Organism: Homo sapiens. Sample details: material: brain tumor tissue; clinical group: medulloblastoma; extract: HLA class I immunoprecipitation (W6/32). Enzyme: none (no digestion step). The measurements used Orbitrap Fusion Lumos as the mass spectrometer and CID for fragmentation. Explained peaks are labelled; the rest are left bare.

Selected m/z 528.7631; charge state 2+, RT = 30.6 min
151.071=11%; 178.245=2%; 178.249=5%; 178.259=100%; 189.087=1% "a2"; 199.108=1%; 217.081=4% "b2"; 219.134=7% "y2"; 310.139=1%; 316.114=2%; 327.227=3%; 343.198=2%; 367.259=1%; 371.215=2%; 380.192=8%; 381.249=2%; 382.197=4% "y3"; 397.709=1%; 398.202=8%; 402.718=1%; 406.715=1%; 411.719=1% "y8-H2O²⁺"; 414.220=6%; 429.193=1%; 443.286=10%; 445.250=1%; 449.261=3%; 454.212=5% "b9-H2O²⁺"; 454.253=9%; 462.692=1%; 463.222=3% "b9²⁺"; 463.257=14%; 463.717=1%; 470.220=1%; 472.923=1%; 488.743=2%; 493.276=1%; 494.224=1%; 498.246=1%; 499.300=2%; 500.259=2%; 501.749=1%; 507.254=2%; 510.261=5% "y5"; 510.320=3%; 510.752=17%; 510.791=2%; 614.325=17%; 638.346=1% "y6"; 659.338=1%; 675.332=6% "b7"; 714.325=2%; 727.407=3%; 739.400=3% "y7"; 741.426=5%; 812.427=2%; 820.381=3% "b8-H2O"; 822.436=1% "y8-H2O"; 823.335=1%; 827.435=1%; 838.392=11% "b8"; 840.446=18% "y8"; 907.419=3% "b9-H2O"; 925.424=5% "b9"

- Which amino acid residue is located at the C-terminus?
  Leucine or isoleucine (L/I)

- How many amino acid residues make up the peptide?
  Its length is 10 residues.

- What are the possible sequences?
  1. SETTKGAYSL (prob. 0.99)

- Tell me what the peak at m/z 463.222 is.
  At m/z 463.222: b9²⁺, corresponding to the first 9 residues (SETTKGAYS), charge 2+.

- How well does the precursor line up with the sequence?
  The deviation from the calculated m/z of 528.7640 is -1.8 ppm.